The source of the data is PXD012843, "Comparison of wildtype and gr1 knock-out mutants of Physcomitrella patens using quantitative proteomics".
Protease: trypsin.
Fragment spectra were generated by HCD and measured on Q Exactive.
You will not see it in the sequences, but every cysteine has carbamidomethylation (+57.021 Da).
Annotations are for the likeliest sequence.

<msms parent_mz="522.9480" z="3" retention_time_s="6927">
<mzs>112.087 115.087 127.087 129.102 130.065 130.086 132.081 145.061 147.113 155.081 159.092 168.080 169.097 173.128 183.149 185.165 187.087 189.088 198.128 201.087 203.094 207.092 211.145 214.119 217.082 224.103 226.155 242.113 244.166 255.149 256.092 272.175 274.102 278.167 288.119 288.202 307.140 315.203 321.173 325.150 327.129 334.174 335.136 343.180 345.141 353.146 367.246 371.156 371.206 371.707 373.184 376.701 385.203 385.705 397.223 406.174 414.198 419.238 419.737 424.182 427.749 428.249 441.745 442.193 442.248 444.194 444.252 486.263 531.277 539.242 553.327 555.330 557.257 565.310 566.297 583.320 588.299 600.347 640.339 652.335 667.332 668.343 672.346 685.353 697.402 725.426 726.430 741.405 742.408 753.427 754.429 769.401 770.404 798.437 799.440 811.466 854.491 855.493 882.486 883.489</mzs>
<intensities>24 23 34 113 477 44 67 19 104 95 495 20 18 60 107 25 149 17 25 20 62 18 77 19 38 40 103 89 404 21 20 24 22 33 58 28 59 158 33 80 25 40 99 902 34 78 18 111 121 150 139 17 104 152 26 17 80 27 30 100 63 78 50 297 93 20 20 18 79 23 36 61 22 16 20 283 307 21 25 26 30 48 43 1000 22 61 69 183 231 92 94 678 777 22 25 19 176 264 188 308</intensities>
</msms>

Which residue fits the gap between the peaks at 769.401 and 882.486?
The match is leucine or isoleucine (L/I): gap 113.085, residue mass 113.084.

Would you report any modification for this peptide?
No, there is none to report.

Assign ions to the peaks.
147.113 y1 +K | 244.166 y2 +P | 315.203 y3 +A | 531.277 y5 +SE | 588.299 y6 +G | 685.353 y7 +P | 343.180 y7(2+) | 798.437 y8 +L | 217.082 b2 +TD | 373.184 b3 +R | 583.320 b5 +PL | 769.401 b6 +W | 385.203 b6(2+) | 882.486 b7 +L | 441.745 b7(2+) | 129.102 y1-18 | 130.086 y1-17 | 226.155 y2-18 | 334.174 y7-18(2+) | 565.310 b5-18 | 566.297 b5-17 | 189.088 a2 | 741.405 a6 | 854.491 a7 | 127.087 internal PG-28 | 145.061 internal GS | 155.081 internal PG | 169.097 internal AP | 183.149 internal PL-28 | 201.087 internal EA | 211.145 internal PL | 224.103 internal PGS-18 | 242.113 internal PGS | 256.092 internal GSE-18 | 274.102 internal GSE | 288.119 internal SEA | 345.141 internal GSEA | 367.246 internal RPL | 371.156 internal PGSE | 397.223 internal PLW | 442.193 internal PGSEA | 539.242 internal PGSEAP | 553.327 internal RPLW | 112.087 R-17 immonium | 159.092 W immonium

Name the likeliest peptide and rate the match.
- TDRPLWLPGSEAPK (confidence 0.99)

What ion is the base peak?
The peak at m/z 685.353 is y7: the last 7 residues (PGSEAPK), charge 1+.

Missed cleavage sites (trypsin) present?
It has none.